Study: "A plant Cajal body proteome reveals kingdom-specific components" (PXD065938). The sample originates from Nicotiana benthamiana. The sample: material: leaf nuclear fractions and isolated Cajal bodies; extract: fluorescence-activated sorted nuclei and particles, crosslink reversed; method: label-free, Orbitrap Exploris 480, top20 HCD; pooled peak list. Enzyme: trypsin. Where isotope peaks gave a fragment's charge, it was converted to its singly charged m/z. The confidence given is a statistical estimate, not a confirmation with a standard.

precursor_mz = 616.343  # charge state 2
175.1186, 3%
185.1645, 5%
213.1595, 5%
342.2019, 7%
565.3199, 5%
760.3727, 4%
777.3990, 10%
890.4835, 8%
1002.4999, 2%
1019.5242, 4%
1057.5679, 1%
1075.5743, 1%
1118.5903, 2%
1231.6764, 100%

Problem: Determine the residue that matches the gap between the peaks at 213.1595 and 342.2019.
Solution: The spacing comes out at 129.0424. That corresponds to glutamate (E), residue mass 129.0426.

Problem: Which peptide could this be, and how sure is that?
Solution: LVELPDAYRR - 99%

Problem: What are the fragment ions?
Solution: 175.1186 -> y1+, 565.3199 -> y4+, 777.3990 -> y6+, 890.4835 -> y7+, 1019.5242 -> y8+, 1118.5903 -> y9+, 213.1595 -> b2+, 342.2019 -> b3+, 1057.5679 -> b9+, 760.3727 -> y6-NH3+, 1002.4999 -> y8-NH3+, 185.1645 -> a2+, 1231.6764 -> parent+

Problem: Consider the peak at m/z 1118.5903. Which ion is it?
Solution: mz=1118.5903; ion=y9+; description=the last 9 residues (VELPDAYRR), charge 1+

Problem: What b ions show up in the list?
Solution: b2, b3 and b9.